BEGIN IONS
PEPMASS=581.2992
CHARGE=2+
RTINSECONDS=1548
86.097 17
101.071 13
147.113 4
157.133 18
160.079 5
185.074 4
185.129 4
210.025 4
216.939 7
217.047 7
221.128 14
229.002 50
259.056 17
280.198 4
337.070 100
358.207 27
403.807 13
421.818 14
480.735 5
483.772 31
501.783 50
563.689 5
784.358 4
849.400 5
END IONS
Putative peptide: ALQNETFPNK
Probability correct: 90%
Runners-up: nothing close
Monoisotopic mass: 1160.5826 Da; Explained intensity: 21%; Backbone bonds with an ion: 4 of 9; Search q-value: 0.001; Source protein: DNA polymerase epsilon catalytic subunit A (POL2, P21951); Location: 703-712; Neutral mass: 1160.584 Da; Residues the ladder does not order: A1-L2, N4-F7, P8-N9
Interpreted peaks:
- 147.113: y1
- 358.207: y3
- 849.400: y7
- 185.129: b2
- 157.133: a2
- 86.097: imm. L/I
- 101.071: imm. Q

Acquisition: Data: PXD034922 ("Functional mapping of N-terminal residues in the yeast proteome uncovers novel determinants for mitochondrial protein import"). The sample was sourced from Saccharomyces cerevisiae. Recorded for this sample: strain: BY4741; material: cells; genotype: NAT3-protein A tagged; treatment: bait Nat3p (NatB); extract: IgG affinity purification of translating ribosomes (sel-TRAP). The proteins were cleaved with trypsin. Spectra from Q Exactive, fragmentation method HCD.